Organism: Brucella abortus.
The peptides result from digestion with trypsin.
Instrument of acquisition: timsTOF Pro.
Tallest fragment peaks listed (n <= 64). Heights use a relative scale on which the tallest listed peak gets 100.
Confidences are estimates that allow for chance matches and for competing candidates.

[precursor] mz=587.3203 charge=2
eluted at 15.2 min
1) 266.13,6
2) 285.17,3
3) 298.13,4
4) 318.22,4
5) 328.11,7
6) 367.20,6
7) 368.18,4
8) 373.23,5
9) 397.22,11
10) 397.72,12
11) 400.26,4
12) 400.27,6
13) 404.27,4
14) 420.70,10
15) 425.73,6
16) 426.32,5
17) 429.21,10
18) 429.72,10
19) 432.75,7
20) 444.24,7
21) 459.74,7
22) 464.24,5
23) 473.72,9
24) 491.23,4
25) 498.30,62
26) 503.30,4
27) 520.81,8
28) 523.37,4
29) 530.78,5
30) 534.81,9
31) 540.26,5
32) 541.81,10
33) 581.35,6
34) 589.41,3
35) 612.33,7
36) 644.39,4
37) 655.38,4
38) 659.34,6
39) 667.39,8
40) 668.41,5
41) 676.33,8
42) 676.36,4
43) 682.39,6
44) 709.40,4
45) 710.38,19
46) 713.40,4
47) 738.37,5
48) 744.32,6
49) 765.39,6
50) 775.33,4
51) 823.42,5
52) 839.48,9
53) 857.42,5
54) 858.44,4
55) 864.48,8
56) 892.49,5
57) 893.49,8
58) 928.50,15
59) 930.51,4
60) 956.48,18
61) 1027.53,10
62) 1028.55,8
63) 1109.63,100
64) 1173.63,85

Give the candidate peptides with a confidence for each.
LLRDPDM[+15.9949]VAK (prob. 0.99)

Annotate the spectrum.
328.11 internal-DPD, 400.26 y4-CH4SO, 420.70 b7-NH3^2, 429.21 b7^2, 498.30 b4, 530.78 y9^2, 676.33 y6, 682.39 a6, 710.38 b6, 857.42 b7, 956.48 b8, 1027.53 b9, 1173.63 prec

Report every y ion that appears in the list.
y6 and y9.

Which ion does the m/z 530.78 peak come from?
m/z 530.78 is identified as y9^2, representing the last 9 residues (LRDPDMVAK), charge 2+.

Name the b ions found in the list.
b4, b6, b7, b8 and b9.